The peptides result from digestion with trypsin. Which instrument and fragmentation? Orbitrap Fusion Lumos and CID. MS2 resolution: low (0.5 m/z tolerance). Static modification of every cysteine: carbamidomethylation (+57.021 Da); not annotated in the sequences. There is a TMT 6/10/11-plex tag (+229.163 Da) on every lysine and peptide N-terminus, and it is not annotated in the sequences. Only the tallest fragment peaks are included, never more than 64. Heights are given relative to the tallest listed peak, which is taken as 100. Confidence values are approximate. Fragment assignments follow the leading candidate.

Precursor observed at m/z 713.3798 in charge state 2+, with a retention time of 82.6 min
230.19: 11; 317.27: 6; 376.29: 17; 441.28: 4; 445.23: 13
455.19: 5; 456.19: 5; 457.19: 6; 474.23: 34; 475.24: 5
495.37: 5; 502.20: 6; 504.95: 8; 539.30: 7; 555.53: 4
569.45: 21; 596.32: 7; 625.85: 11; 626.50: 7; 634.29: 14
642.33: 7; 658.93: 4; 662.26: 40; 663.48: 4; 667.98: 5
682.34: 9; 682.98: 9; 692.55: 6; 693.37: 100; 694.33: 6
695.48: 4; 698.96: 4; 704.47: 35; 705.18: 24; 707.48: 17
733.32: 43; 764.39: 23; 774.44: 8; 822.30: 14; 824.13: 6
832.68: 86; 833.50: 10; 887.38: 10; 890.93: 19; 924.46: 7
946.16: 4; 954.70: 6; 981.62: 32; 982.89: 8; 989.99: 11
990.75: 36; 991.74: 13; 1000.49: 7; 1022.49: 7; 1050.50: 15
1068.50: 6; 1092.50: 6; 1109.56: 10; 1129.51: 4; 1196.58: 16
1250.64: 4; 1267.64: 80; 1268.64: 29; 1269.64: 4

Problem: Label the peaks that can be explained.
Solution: [(376.29, "y1"), (539.30, "y2"), (596.32, "y3"), (693.37, "y4"), (764.39, "y5"), (924.46, "y6"), (981.62, "y7"), (1109.56, "y8"), (317.27, "b1"), (445.23, "b2"), (502.20, "b3"), (662.26, "b4"), (733.32, "b5"), (887.38, "b7"), (1050.50, "b8"), (1092.50, "y8-NH3"), (474.23, "a3"), (634.29, "a4"), (1022.49, "a8"), (704.47, "prec-H2O 2+"), (694.33, "y4 isotope")]

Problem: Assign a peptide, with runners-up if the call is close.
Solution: SQGCAPGYK - very strong

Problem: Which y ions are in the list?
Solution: y1, y2, y3, y4, y5, y6, y7 and y8.

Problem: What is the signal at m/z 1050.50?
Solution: m/z 1050.50: b8, the first 8 residues (SQGCAPGY), charge 1+.

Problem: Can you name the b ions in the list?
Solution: b1, b2, b3, b4, b5, b7 and b8.

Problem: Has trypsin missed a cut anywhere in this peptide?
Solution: There are none.